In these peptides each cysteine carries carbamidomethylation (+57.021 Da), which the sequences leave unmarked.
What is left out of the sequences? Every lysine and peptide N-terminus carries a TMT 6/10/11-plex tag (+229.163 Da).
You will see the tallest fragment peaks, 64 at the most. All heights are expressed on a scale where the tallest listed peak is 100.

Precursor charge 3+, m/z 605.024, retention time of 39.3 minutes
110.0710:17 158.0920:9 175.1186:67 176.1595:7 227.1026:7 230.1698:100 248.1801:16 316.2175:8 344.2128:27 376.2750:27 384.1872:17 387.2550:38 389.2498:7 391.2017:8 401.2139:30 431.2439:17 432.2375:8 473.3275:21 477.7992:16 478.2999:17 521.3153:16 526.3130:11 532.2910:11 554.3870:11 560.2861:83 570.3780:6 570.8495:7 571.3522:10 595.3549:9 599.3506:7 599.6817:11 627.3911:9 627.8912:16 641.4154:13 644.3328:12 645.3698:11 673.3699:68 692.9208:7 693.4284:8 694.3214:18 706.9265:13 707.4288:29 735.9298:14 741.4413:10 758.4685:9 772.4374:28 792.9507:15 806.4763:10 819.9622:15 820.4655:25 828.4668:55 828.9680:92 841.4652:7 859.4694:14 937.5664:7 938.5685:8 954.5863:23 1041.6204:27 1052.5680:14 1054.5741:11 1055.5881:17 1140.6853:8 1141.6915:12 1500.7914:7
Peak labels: y(1) +R at 175.12, y(3) +PE at 401.21, y(4) +K at 758.47, y(6) +PV at 954.59, y(6)^2+ at 477.80, y(7) +S at 1041.62, y(7)^2+ at 521.32, y(8) +V at 1140.69, y(8)^2+ at 570.85, y(9)^2+ +L at 627.39, b(1) +N at 344.21, b(2) +S at 431.24, b(3) +E at 560.29, b(4) +L at 673.37, b(5) +V at 772.44, b(6) +S at 859.47, b(8) +PV at 1055.59, b(9)^2+ +K at 706.93, y(1)-NH3 at 158.09, y(3)-NH3 at 384.19, y(4)-NH3 at 741.44, y(6)-NH3 at 937.57, b(6)-H2O at 841.47, a(1) at 316.22, a(3) at 532.29, precursor-NH3^3+ at 599.35, PE internal at 227.10, PVK internal at 554.39, SPVK internal at 641.42, cleaved tag at 230.17, y(6)^2+ 13C at 478.30, y(8)^2+ 13C at 571.35, precursor-NH3^3+ 13C at 599.68, y(6)-NH3 13C at 938.57
Matches: {"NSELVSPVKPER": 0.99}
Elemental formula: C74[13C]8H139N19[15N]2O24
Monoisotopic mass: 1812.0511 Da
Matched intensity: 57%
Backbone bonds with an ion: 9 of 11
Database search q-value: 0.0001
Taxon: Mus musculus
Measured neutral mass: 1812.050 Da
Order taken from the database: P7-V8, P10-E11

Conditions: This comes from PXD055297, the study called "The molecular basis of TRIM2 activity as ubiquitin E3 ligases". Organisms in this study: Homo sapiens and Mus musculus. Sample conditions: method: TMT isobaric labelling, high pH reversed-phase fractionation, nanoLC-MS/MS DDA; fraction: fraction 11. Peptides were produced with trypsin as the protease. Fragmentation was done with HCD.